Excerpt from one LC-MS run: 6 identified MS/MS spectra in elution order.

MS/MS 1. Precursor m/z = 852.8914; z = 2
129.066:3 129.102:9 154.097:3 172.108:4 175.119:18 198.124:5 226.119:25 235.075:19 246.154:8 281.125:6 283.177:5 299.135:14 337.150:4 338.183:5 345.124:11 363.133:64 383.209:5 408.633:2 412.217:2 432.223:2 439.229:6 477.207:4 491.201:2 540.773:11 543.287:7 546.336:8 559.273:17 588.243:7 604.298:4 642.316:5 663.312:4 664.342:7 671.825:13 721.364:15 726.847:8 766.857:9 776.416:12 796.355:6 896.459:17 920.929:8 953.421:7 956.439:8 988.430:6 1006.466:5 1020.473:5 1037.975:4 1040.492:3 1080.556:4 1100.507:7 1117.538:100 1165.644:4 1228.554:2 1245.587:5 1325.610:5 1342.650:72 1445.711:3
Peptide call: M(ox)SQPQPGNQGPQTYR
Match probability: 0.99
Share of listed intensity explained: 68%
Cleavages seen: 9 of 14
Protein's organism: Mus musculus
Peak identities:
  175.119 y1
  338.183 y2
  439.229 y3
  664.342 y5
  721.364 y6
  1117.538 y10
  559.273 y10++
  1245.587 y11
  1342.650 y12
  671.825 y12++
  235.075 b2
  363.133 b3
  588.243 b5
  1100.507 y10-NH3
  1325.610 y12-NH3
  663.312 y12-NH3++
  726.847 y13-H2O++
  299.135 b3-CH4SO
  345.124 b3-H2O
  198.124 internal-QP-CO
  226.119 internal-QP

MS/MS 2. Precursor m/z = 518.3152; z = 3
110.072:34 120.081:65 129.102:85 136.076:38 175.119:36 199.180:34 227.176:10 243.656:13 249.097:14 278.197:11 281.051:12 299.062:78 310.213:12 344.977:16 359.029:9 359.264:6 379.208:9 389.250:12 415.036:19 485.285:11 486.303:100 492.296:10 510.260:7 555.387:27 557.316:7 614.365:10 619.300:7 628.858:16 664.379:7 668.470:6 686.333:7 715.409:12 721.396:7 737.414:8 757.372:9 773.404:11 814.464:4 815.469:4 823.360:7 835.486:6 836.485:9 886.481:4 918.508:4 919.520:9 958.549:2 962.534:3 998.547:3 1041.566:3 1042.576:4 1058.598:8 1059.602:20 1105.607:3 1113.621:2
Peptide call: ADEKELAKLPVIVK
Match probability: 0.90
Share of listed intensity explained: 18%
Cleavages seen: 5 of 13
Protein's organism: Mus musculus
Peak identities:
  359.264 y3
  555.387 y5
  278.197 y5++
  668.470 y6
  686.333 b6
  757.372 b7
  998.547 b9
  129.102 y1-H2O
Likely also present: LLQHPFVTQPLTR (3+), giving y1 175.119, b2 227.176, y3 389.250, y4 486.303, b4 492.296, y5 614.365, y6 715.409, b7 835.486, y9 1058.598

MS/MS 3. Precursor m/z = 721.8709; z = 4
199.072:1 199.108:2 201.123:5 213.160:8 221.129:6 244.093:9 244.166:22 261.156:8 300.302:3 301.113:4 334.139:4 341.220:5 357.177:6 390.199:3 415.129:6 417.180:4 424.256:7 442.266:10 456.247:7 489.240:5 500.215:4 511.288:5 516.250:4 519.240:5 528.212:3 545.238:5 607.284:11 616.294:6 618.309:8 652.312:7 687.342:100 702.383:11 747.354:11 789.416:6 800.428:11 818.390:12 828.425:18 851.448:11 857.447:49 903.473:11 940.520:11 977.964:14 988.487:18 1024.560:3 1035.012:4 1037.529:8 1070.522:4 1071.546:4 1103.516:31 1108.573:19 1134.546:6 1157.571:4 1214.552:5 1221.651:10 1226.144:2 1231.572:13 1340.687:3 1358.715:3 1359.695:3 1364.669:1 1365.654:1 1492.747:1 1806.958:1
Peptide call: DAFTTNSTLKPNVHHLATFSPYPTPK
Match probability: 0.90
Share of listed intensity explained: 20%
Cleavages seen: 10 of 25
Protein's organism: Mus musculus
Peak identities:
  244.166 y2
  442.266 y4
  702.383 y6
  789.416 y7
  1037.529 y9
  1108.573 y10
  1221.651 y11
  1358.715 y12
  903.473 y16++
  334.139 b3
  424.256 y4-H2O
  1340.687 y12-H2O
  417.180 b4-H2O

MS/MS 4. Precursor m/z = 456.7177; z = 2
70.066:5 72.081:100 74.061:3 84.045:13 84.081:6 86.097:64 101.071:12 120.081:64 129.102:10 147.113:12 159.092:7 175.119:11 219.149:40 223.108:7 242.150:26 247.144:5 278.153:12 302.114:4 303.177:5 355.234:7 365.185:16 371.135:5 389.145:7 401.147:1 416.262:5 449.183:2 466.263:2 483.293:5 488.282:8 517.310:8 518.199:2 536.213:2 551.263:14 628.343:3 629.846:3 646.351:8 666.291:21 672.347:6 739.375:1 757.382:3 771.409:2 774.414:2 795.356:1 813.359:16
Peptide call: VFDWSMK
Match probability: 0.99
Share of listed intensity explained: 62%
Cleavages seen: 6 of 6
Protein's organism: Mus musculus
Peak identities:
  147.113 y1
  278.153 y2
  365.185 y3
  551.263 y4
  666.291 y5
  813.359 y6
  247.144 b2
  129.102 y1-H2O
  795.356 y6-H2O
  219.149 a2
  302.114 internal-DW
  371.135 internal-DWS-H2O
  389.145 internal-DWS
  449.183 internal-FDW
  536.213 internal-FDWS
  72.081 immonium V
  84.081 immonium K-NH3
  120.081 immonium F
  159.092 immonium W
Likely also present: IQLQIQETLQR (3+), giving y1 175.119, b2 242.150, y2 303.177, b3 355.234, y3 416.262, b4 483.293, y4 517.310, y5 646.351, y6 774.414

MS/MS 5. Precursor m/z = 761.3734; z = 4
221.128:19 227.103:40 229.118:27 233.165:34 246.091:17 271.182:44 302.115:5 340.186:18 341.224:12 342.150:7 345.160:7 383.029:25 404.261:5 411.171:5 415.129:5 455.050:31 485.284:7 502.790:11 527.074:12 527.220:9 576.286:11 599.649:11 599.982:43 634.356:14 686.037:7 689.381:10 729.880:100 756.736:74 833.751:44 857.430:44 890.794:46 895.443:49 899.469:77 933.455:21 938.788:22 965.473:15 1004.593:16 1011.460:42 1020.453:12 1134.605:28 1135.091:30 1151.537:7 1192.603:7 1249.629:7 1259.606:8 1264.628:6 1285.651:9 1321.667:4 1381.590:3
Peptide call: EVMNADDPDLQRPDEEAIKEITEKTR
Match probability: 0.90
Share of listed intensity explained: 32%
Cleavages seen: 7 of 25
Protein's organism: Mus musculus
Peak identities:
  404.261 y3
  634.356 y5
  1004.593 y8
  502.790 y8++
  686.037 y17+++
  1134.605 y19++
  756.736 y19+++
  1249.629 y21++
  938.788 y24+++
  229.118 b2
  899.469 y15-NH3++
  342.150 b3-H2O
  527.220 b5-H2O
  1011.460 b18-NH3++
  345.160 internal-VMN

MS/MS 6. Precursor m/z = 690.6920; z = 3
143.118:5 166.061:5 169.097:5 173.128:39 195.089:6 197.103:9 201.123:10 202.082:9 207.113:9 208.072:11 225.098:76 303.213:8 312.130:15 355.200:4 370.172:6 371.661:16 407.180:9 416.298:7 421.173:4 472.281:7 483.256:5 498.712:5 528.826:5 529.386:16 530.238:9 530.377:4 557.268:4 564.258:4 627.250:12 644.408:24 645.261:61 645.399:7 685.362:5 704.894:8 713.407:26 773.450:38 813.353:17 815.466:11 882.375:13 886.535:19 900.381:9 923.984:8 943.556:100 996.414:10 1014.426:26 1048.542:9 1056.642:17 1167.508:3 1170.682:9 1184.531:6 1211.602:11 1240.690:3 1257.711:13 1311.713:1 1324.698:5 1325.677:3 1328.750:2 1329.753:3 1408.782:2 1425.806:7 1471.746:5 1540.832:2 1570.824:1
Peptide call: SHSFADPASNLGLEDIIRK
Match probability: 0.99
Share of listed intensity explained: 80%
Cleavages seen: 15 of 18
Protein's organism: Mus musculus
Peak identities:
  303.213 y2
  416.298 y3
  529.386 y4
  644.408 y5
  773.450 y6
  886.535 y7
  943.556 y8
  472.281 y8++
  1056.642 y9
  528.826 y9++
  1170.682 y10
  1257.711 y11
  1328.750 y12
  1425.806 y13
  713.407 y13++
  1540.832 y14
  225.098 b2
  312.130 b3
  530.238 b5
  645.261 b6
  371.661 b7++
  813.353 b8
  407.180 b8++
  900.381 b9
  1014.426 b10
  564.258 b11++
  1184.531 b12
  1240.690 y11-NH3
  1408.782 y13-NH3
  704.894 y13-NH3++
  627.250 b6-H2O
  882.375 b9-H2O
  996.414 b10-H2O
  498.712 b10-H2O++
  1167.508 b12-NH3
  197.103 a2
  169.097 internal-PA
  202.082 internal-SN
  370.172 internal-PASN
  421.173 internal-SFAD
  483.256 internal-PASNL
  1329.753 y12 isotope

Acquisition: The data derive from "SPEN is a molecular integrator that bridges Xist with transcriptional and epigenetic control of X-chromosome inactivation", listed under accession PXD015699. Sample origin: Mus musculus. Recorded for this sample: material: nuclear extract; extract: GFP-trap immunoprecipitate. Proteins were digested with trypsin. The instrument was Q Exactive HF-X, and the fragmentation method was HCD.